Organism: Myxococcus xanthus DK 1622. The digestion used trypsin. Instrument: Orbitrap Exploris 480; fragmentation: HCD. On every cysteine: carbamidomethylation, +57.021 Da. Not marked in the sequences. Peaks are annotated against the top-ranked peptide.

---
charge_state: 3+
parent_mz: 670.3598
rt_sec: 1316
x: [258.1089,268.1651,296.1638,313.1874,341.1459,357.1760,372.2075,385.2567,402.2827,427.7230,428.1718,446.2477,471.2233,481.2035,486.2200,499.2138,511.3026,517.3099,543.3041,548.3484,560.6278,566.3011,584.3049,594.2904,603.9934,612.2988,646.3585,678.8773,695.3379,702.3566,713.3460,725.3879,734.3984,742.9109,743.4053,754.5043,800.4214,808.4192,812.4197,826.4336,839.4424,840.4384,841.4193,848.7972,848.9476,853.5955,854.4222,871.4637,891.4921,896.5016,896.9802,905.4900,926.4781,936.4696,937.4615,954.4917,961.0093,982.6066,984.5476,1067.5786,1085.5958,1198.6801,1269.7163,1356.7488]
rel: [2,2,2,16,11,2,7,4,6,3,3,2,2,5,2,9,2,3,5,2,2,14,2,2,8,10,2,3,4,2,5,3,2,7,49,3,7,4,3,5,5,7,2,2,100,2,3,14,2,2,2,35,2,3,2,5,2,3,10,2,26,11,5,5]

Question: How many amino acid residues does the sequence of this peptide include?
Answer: Residues: 18.

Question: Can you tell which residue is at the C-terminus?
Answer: Arginine (R).

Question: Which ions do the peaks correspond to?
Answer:
- 402.2827: y3
- 517.3099: y4
- 646.3585: y5
- 743.4053: y6
- 372.2075: y6^2+
- 871.4637: y7
- 984.5476: y8
- 1085.5958: y9
- 543.3041: y9^2+
- 1198.6801: y10
- 1269.7163: y11
- 1356.7488: y12
- 678.8773: y12^2+
- 742.9109: y13^2+
- 800.4214: y14^2+
- 848.9476: y15^2+
- 566.3011: y15^3+
- 905.4900: y16^2+
- 603.9934: y16^3+
- 313.1874: b3
- 385.2567: y3-NH3
- 725.3879: y6-H2O
- 427.7230: y7-NH3^2+
- 1067.5786: y9-H2O
- 734.3984: y13-NH3^2+
- 840.4384: y15-NH3^2+
- 896.9802: y16-NH3^2+
- 961.0093: y17-NH3^2+
- 296.1638: b3-NH3
- 341.1459: PDQ internal
- 499.2138: PDQSA internal
- 612.2988: PDQSAI internal

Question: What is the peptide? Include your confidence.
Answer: AQLPDQSAITLQPEDKVR (high, 99%)